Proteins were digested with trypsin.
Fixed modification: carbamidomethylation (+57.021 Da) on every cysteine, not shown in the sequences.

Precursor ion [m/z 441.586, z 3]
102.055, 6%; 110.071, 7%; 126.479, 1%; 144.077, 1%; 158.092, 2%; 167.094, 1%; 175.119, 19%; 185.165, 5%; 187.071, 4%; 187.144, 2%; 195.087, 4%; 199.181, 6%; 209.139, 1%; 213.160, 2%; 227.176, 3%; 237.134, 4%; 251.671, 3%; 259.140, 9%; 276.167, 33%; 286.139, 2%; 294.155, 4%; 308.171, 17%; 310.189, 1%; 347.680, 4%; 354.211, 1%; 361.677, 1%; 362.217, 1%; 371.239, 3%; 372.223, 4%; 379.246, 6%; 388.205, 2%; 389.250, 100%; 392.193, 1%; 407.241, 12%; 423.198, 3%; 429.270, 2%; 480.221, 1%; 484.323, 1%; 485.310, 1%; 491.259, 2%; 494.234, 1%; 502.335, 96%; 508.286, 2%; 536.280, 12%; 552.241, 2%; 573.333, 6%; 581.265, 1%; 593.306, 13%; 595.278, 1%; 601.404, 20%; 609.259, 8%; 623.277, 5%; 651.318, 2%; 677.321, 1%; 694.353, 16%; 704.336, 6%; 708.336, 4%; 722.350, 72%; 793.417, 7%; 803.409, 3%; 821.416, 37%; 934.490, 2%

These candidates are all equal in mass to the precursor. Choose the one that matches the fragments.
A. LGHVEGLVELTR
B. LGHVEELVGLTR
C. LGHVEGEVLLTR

The peptide is LGHVEGEVLLTR (C). The b and y ion matches total 9 for A, 8 for B and 13 for C.

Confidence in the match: 99%
Explained peaks: 175.119 is y1; 276.167 is y2; 389.250 is y3; 502.335 is y4; 251.671 is y4(2+); 601.404 is y5; 308.171 is b3; 407.241 is b4; 536.280 is b5; 593.306 is b6; 722.350 is b7; 361.677 is b7(2+); 821.416 is b8; 158.092 is y1-NH3; 259.140 is y2-NH3; 371.239 is y3-H2O; 372.223 is y3-NH3; 484.323 is y4-H2O; 485.310 is y4-NH3; 704.336 is b7-H2O; 803.409 is b8-H2O; 379.246 is a4; 508.286 is a5; 694.353 is a7; 793.417 is a8; 167.094 is internal GH-CO; 185.165 is internal VL-CO; 187.071 is internal EG; 195.087 is internal GH; 199.181 is internal LL-CO; 209.139 is internal HV-CO; 213.160 is internal VL; 227.176 is internal LL; 237.134 is internal HV; 286.139 is internal VEG; 294.155 is internal GHV; 423.198 is internal GHVE; 102.055 is imm E; 110.071 is imm H